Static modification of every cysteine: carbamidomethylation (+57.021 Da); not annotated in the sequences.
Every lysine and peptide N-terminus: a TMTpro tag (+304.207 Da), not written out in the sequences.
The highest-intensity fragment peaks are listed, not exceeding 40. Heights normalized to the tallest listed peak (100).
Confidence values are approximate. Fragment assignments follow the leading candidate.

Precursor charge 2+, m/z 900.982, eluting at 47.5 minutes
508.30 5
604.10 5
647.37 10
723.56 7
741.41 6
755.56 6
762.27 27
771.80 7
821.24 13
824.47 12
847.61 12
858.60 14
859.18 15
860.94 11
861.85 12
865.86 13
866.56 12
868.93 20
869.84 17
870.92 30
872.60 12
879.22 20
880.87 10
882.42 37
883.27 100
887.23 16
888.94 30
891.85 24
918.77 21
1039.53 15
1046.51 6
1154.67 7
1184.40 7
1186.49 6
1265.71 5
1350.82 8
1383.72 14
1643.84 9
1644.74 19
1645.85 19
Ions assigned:
y(2) 508.30
b(3) 647.37
y(5) 723.56
b(4) 762.27
y(6) 824.47
b(5)-H2O 872.60
precursor-H2O++ 891.85
y(8) 1039.53
y(9) 1154.67
a(10) 1265.71
b(11) 1350.82
y(11) 1383.72
Rank 1: LNDDQSTGGTGK (secure)
PTMs: only the fixed ones | Elemental formula: C62[13C]14H127N17[15N]4O28 | Monoisotopic mass: 1799.9511 Da | Cleavages seen: 7 of 11 | Source protein: Amine oxidase (KY5_6313, A0A291QHY4) | Location: 168-179 | Stretches of unproven order: N2-D3, Q5-S6, G8-T10

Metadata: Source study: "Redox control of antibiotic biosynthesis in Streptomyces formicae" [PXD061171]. This sample is of Streptomyces formicae origin. The sample: material: whole-cell biomass; medium: SFM agar; time: 5 days growth. The proteins underwent trypsin digestion. Fragmentation was carried out by CID, with Orbitrap Eclipse as the instrument. Low-resolution MS/MS; allow 0.5 m/z on fragment masses.